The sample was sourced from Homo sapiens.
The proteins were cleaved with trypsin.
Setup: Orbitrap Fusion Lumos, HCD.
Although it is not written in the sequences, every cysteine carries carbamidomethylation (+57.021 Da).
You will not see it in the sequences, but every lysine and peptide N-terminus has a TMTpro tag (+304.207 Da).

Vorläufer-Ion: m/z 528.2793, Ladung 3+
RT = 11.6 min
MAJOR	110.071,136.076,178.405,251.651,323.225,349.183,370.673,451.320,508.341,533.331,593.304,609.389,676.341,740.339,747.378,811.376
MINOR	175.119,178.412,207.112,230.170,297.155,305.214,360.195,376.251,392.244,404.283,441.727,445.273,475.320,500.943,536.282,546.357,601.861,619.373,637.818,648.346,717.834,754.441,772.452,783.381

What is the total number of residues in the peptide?
9 residues in total.

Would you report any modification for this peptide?
Yes, it bears oxidation on M4.

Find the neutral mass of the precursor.
In daltons, 1581.816, from (m/z − 1.00728) × 3.

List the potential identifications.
{"ACGM(ox)AYTGK": "near certain"}

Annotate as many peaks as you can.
[(136.076, "immonium Y"), (305.214, "tag ion"), (376.251, "b1"), (451.320, "y1"), (508.341, "y2"), (536.282, "b2"), (593.304, "b3"), (609.389, "y3"), (676.341, "b4-CH4SO"), (740.339, "b4"), (747.378, "b5-CH4SO"), (754.441, "y4-H2O"), (772.452, "y4"), (783.381, "a5"), (811.376, "b5")]

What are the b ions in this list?
b1, b2, b3, b4 and b5.

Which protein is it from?
Transketolase-like protein 1 (TKTL1, P51854), residues 103 to 111 (other genes whose proteins hold it: 2).

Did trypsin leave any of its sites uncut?
Missed sites: 0.